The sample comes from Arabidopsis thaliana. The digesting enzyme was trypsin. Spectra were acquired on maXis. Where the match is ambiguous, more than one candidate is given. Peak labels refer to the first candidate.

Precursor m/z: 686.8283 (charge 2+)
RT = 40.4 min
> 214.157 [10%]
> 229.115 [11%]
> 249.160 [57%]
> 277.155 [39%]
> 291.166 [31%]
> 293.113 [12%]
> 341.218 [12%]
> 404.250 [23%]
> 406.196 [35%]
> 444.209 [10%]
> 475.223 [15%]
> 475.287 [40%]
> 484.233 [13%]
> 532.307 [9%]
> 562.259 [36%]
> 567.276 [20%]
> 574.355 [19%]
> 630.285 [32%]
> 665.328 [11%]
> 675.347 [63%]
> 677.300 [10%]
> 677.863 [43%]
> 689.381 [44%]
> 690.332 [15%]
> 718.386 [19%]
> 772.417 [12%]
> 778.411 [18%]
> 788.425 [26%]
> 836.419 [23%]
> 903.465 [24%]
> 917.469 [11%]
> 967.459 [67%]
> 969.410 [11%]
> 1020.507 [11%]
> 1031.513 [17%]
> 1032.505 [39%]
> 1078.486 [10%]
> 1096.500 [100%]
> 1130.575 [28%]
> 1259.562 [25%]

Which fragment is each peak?
1096.500 = y10, 967.459 = y9, 249.160 = a2, 689.381 = y7, 475.287 = y5, 277.155 = b2, 1032.505 = y10-CH4SO, 406.196 = b3, 630.285 = y11²⁺, 291.166 = y3, 1259.562 = y11, 903.465 = y9-CH4SO, 404.250 = y4, 836.419 = y8, 574.355 = y6, 475.223 = y9-H2O²⁺, 484.233 = y9²⁺, 293.113 = internal YE, 772.417 = y8-CH4SO, 969.410 = b8, 1078.486 = y10-H2O

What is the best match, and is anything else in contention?
IYEMM[Oxidation]DVALSGK (confidence 99%)

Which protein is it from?
Heat shock protein 90-6, mitochondrial (HSP90-6, F4JFN3), residues 752 to 763 (other genes whose proteins hold it: 4).

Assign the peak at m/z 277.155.
Ion b2 is the peak at m/z 277.155: the first 2 residues (IY), charge 1+.

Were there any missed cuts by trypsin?
No site was missed.

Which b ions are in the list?
b2, b3 and b8.